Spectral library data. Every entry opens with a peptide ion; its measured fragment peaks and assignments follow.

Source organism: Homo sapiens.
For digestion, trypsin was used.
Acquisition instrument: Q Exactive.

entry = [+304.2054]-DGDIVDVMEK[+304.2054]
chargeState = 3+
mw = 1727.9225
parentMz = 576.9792
101.071 -> I=13
104.053 -> I=20 "immonium M"
130.065 -> I=35
132.081 -> I=17
136.076 -> I=13
141.093 -> I=22
143.100 -> I=30
143.118 -> I=13
145.100 -> I=23
145.110 -> I=24
147.109 -> I=25
159.092 -> I=91
175.119 -> I=47
201.183 -> I=86
203.184 -> I=37
205.190 -> I=21
219.193 -> I=52
221.194 -> I=22
223.201 -> I=13
281.186 -> I=18
305.209 -> I=30 "tag ion"
418.294 -> I=46
420.237 -> I=15 "b1"
451.315 -> I=100 "y1"
562.348 -> I=40 "y2-H2O"
579.382 -> I=17
580.362 -> I=21 "y2"
582.357 -> I=14
592.285 -> I=77 "b3"
661.362 -> I=38
679.354 -> I=38
705.369 -> I=37 "b4"
711.395 -> I=13 "y3"
736.396 -> I=18
749.490 -> I=14
790.422 -> I=34
792.438 -> I=34
849.482 -> I=30
919.464 -> I=34 "b6"
1035.544 -> I=13
END
Confidence in the match: 99%

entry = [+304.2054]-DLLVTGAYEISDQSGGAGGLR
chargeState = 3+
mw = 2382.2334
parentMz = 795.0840
136.076 -> I=100 "immonium Y"
141.093 -> I=24
143.100 -> I=34
145.100 -> I=27
145.110 -> I=19
147.109 -> I=29
158.092 -> I=15 "y1-NH3"
175.119 -> I=60 "y1"
201.183 -> I=57
203.184 -> I=31
219.193 -> I=28
221.194 -> I=16
255.086 -> I=17
259.093 -> I=17
293.113 -> I=17
305.208 -> I=30
404.279 -> I=25
418.293 -> I=25
420.237 -> I=27 "b1"
436.250 -> I=45
443.270 -> I=22
451.315 -> I=28
498.340 -> I=31
507.287 -> I=19
533.320 -> I=29 "b2"
587.326 -> I=24 "y7"
623.352 -> I=16
646.405 -> I=51 "b3"
674.358 -> I=24 "y8"
735.399 -> I=19
745.475 -> I=28 "b4"
802.414 -> I=19 "y9"
851.462 -> I=21
852.465 -> I=32
974.581 -> I=25 "b7"
1004.474 -> I=27 "y11"
1080.576 -> I=15
1151.614 -> I=28
1282.651 -> I=43
1283.653 -> I=46
END
Confidence in the match: 99%

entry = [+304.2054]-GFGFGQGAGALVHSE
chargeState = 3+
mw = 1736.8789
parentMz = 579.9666
101.071 -> I=26 "immonium Q"
110.072 -> I=69 "immonium H"
129.066 -> I=19 "int. GA"
141.093 -> I=10
143.100 -> I=13
145.100 -> I=10
147.109 -> I=12
162.094 -> I=9
175.119 -> I=9
177.102 -> I=12 "int. FG-CO"
186.087 -> I=26 "int. GQ"
201.182 -> I=21
203.184 -> I=14
205.097 -> I=10 "int. FG"
219.193 -> I=16
225.098 -> I=20 "int. HS"
237.135 -> I=21 "int. VH"
242.150 -> I=12 "int. GAL"
255.087 -> I=14
290.224 -> I=53
305.209 -> I=12 "tag ion"
354.140 -> I=28 "y3-H2O"
362.231 -> I=39 "b1"
372.152 -> I=58 "y3"
418.293 -> I=24
451.316 -> I=27
471.220 -> I=10 "y4"
478.245 -> I=13
481.305 -> I=20 "a2"
509.299 -> I=29 "b2"
564.402 -> I=9
565.297 -> I=25
566.321 -> I=100 "b3"
633.364 -> I=9
634.367 -> I=12
685.395 -> I=26 "a4"
712.364 -> I=14 "y7"
713.388 -> I=32 "b4"
770.411 -> I=16 "b5"
935.474 -> I=9
END
Confidence in the match: 99%